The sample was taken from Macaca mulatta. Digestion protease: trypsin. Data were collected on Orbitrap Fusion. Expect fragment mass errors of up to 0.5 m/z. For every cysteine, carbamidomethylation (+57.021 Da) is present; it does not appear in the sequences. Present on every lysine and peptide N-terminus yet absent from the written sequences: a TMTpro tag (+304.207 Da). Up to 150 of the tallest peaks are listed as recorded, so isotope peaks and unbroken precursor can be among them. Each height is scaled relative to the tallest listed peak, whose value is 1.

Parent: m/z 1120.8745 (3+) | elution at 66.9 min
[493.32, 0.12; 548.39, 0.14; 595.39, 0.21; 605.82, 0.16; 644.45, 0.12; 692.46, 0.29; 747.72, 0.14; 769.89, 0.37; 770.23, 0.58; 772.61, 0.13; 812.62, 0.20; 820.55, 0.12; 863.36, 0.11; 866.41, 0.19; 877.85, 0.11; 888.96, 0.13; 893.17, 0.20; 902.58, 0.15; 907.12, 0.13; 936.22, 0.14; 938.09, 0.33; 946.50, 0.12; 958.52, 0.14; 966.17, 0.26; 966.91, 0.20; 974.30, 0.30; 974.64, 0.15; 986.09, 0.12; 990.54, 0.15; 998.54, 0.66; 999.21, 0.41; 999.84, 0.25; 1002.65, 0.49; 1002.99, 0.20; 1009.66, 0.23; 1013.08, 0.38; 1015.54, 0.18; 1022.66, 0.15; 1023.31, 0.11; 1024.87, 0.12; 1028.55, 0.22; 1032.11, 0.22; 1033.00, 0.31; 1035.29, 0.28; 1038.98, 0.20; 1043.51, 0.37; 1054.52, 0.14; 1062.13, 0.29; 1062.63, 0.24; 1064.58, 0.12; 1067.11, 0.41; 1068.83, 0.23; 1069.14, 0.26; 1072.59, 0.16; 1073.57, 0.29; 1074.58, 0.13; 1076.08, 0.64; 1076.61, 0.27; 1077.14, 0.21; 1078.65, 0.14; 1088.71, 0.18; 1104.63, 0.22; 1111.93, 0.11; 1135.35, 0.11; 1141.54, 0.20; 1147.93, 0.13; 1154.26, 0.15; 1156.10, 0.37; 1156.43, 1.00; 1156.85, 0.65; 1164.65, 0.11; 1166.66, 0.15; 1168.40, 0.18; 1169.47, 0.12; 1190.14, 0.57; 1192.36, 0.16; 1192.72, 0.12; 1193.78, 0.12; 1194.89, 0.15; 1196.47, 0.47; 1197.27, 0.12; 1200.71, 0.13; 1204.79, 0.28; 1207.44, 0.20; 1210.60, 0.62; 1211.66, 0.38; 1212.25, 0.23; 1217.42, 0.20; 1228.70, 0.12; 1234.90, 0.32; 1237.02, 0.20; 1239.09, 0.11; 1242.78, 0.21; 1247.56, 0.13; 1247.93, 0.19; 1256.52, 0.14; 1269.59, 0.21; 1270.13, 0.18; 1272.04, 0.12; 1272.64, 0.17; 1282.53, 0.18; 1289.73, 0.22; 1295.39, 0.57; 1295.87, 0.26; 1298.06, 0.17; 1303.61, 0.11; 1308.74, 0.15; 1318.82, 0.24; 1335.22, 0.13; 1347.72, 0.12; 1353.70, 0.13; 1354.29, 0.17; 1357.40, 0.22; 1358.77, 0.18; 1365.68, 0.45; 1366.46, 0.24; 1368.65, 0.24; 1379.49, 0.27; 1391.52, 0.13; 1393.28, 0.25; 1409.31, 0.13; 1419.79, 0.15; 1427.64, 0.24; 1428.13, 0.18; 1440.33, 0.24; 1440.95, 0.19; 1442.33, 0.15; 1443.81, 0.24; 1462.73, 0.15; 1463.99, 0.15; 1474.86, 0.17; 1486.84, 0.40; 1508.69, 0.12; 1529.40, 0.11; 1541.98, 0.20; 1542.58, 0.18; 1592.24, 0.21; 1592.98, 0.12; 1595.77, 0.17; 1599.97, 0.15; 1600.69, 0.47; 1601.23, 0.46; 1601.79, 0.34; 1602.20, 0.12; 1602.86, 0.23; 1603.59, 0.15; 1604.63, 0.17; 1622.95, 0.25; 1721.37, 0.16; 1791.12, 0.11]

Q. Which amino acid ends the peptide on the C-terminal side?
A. Lysine (K)

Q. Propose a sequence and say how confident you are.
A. MAHQLGHNLGMQHDEFPCTCPSGK
Assignment confidence: 0.99

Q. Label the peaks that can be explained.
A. y3 = 595.39; y4 = 692.46; y8 = 1210.60; y10 = 1486.84; y14++ = 999.21; y17++ = 1141.54; y20++ = 1295.39; b3 = 644.45; b12 = 1622.95; b14++ = 938.09; b15++ = 1002.65; b16++ = 1076.08; b18++ = 1204.79; b20++ = 1335.22; b16-H2O++ = 1067.11; y8 isotope = 1211.66

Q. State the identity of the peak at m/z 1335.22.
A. The peak at m/z 1335.22 is assigned to b20++, which represents the first 20 residues (MAHQLGHNLGMQHDEFPCTC), charge 2+.

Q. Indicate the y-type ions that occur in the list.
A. y3, y4, y8, y10, y14, y17 and y20.

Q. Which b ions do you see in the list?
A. b3, b12, b14, b15, b16, b18 and b20.